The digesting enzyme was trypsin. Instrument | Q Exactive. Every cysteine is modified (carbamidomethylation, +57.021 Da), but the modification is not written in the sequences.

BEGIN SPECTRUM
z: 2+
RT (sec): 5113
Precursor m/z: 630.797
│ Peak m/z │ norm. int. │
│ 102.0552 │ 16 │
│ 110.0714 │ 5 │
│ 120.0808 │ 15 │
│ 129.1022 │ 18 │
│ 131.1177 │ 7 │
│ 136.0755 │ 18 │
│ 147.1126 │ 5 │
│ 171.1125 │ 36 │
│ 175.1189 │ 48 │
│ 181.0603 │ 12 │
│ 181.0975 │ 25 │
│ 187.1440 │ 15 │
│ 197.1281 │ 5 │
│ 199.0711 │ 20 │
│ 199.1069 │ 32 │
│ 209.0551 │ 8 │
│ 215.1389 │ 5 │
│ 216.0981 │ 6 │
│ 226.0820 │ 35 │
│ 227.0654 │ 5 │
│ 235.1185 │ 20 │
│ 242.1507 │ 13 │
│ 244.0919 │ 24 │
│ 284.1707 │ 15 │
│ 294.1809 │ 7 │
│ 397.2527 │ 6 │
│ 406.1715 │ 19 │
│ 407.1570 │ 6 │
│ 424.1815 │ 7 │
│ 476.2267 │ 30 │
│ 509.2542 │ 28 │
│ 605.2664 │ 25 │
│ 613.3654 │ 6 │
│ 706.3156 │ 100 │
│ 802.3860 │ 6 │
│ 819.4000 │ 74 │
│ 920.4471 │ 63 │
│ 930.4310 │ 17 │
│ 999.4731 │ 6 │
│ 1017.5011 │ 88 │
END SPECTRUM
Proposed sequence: ENPTLTEWDR [0.99]
PTMs: none; Elemental formula: C54H81N15O20; Monoisotopic mass: 1259.5782 Da; Intensity explained: 74%; Backbone bonds with an ion: 7 of 9; Neutral mass: 1259.579 Da
Fragment assignments:
y(5) 706.3156
y(8) 1017.5011
y(6) 819.4000
y(7) 920.4471
y(1) 175.1189
internal PT-CO 171.1125
b(2)-H2O 226.0820
internal PT 199.1069
y(3) 476.2267
y(8)^2+ 509.2542
y(4) 605.2664
internal PT-H2O 181.0975
b(2) 244.0919
a(1) 102.0552
internal TL-CO 187.1440
b(4)-H2O 424.1815
a(2) 216.0981
internal TL 215.1389
internal TL-H2O 197.1281
b(2)-NH3 227.0654